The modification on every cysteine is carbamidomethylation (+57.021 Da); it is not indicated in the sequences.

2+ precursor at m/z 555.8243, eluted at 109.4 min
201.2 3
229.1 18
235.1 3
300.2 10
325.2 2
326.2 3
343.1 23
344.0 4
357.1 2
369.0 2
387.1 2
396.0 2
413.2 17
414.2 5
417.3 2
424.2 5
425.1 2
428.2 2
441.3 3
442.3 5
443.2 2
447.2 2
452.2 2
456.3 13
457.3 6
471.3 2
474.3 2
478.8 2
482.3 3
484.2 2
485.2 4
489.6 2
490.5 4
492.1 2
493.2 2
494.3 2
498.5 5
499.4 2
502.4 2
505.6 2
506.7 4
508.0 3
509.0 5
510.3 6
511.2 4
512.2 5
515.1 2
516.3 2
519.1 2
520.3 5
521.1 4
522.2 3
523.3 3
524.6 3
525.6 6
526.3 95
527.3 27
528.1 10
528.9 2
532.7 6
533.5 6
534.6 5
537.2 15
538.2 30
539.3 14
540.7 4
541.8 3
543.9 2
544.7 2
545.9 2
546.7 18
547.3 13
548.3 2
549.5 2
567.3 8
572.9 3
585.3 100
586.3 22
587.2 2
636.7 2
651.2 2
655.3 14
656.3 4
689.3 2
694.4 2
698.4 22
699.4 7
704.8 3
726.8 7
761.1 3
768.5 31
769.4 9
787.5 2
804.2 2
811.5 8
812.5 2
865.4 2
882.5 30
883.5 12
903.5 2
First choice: DLALIEINPL
Estimated confidence: 99%
Also possible: n/a
Mods: none
Molecular formula: C51H87N11O16
Share of listed intensity explained: 61%
Backbone bonds with an ion: 5 of 9
Protein: Succinate--CoA ligase [ADP-forming] subunit beta (sucC, P0A838)
Protein positions: 192-201
Observed mass: 1109.634 Da
Order not fixed by the main ion series: D1-A3, N8-L10
Identified fragments: y2 or b2 at 229.1; b3 at 300.2; y3-H2O at 325.2; y3-NH3 at 326.2; y3 at 343.1; b4 at 413.2; b4 iso1 at 414.2; y4 at 456.3; b5 at 526.3; b5 iso1 at 527.3; parent-H2O 2+ at 546.7; y5-H2O at 567.3; y5 at 585.3; y5 iso1 at 586.3; b6 at 655.3; b6 iso1 at 656.3; y6 at 698.4; y6 iso1 at 699.4; b7 at 768.5; b7 iso1 at 769.4; y7 at 811.5; y7 iso1 at 812.5; y8 or b8 at 882.5

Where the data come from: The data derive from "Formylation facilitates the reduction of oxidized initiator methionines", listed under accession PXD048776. Sample from Escherichia coli. Sample details: method: C18 nanoLC, Orbitrap Fusion Lumos, positive mode, DDA CID. Enzyme used for proteolysis: trypsin. How were the ions fragmented? By CID. Fragments were measured at unit resolution, so match them within 0.5 m/z.